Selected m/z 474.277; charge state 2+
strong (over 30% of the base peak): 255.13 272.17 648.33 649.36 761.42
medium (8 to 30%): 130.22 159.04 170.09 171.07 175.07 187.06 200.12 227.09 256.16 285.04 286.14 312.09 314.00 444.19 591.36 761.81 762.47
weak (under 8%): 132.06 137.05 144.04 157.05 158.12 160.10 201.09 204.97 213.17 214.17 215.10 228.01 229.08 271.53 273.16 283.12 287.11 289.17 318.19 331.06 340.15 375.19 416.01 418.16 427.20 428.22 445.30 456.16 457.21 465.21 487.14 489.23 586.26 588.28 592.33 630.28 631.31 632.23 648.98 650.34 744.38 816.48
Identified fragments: 157.05 = y1-H2O, 158.12 = y1-NH3, 175.07 = y1, 272.17 = a2, 427.20 = y4-NH3, 444.19 = y4, 591.36 = y5, 592.33 = y5 M+1, 631.31 = y6-NH3, 648.33 = y6, 744.38 = y7-NH3, 761.42 = y7
Best hit: WLGFLGVR
Estimated probability: 99%
PTMs: none
Intensity explained: 36%
Backbone bonds with an ion: 5 of 7
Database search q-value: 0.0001
Protein match: Uncharacterized protein (Tery_1833, Q114I5)
Taxon: Trichodesmium erythraeum

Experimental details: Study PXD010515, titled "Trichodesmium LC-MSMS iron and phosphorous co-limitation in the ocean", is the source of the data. Organism: Trichodesmium erythraeum IMS101. Experimental condition: strain: IMS101. The protease here was trypsin. The mass spectrometer was Orbitrap Fusion. The fragment scans are low resolution (about ±0.5 m/z).